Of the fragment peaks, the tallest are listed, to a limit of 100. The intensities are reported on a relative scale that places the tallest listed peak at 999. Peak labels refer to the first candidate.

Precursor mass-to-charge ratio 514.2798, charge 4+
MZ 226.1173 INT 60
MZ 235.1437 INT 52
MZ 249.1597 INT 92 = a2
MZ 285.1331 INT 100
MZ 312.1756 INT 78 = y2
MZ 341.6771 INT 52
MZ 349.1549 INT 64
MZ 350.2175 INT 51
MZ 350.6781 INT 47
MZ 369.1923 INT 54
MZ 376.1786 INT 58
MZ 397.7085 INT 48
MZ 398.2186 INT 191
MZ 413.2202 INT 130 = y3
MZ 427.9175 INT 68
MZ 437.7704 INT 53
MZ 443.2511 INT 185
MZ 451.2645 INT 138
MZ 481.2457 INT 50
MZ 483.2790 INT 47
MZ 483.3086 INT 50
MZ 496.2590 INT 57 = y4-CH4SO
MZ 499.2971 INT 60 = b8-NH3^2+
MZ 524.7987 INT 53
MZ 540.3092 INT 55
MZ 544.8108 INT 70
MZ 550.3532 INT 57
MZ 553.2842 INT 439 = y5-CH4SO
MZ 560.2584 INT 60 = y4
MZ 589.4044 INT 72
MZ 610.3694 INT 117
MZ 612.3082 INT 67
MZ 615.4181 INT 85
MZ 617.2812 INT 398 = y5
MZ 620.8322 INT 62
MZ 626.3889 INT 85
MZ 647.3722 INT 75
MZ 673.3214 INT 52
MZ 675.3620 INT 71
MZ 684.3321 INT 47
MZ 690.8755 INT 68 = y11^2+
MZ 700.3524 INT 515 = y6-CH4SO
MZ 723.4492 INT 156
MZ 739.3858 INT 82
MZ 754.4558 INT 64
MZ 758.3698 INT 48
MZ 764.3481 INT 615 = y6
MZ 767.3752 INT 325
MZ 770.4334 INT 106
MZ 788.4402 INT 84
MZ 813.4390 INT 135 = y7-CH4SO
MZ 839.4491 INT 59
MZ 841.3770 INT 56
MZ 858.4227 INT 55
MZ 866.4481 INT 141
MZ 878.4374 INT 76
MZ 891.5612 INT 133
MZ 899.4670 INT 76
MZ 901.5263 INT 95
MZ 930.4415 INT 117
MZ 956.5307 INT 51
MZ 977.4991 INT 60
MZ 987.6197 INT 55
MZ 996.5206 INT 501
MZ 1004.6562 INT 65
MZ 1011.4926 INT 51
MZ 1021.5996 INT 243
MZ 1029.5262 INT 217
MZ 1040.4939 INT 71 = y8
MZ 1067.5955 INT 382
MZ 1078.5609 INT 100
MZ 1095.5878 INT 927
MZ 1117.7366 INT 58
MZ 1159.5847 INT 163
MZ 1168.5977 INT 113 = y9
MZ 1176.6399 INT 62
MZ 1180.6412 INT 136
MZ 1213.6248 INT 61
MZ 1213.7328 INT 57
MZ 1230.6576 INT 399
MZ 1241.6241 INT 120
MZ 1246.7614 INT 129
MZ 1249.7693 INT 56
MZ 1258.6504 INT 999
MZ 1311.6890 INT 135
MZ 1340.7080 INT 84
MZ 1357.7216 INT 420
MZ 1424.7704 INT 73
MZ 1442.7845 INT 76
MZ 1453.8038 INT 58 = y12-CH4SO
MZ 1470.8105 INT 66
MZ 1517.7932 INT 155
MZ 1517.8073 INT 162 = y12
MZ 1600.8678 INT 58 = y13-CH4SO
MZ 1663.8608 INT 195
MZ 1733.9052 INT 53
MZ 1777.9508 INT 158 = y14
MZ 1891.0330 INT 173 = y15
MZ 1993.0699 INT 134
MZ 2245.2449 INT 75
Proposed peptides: {"YLLFHLVKYIFGM[Oxidation]THR": 0.99}
Formula: C100H148N24O21S; Share of listed intensity explained: 25%; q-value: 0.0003; Protein: NADH dehydrogenase [ubiquinone] 1 alpha subcomplex subunit 9, mitochondrial (Ndufa9, Q9DC69); Residues: 271-286; Protein's organism: Mus musculus; Observed mass: 2053.090 Da; Residues the ladder does not order: L3-F4, L6-V7, Y9-I10, H15-R16

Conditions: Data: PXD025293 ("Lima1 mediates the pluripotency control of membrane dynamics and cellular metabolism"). Sample organism: Mus musculus. Sample conditions: treatment: proximity-dependent biotinylation of Lima1 interactors; extract: anti-biotin antibody enrichment of biotinylated peptides. The proteins underwent trypsin digestion. Instrument used: timsTOF Pro. Note that fragments of known charge are reported as if singly charged.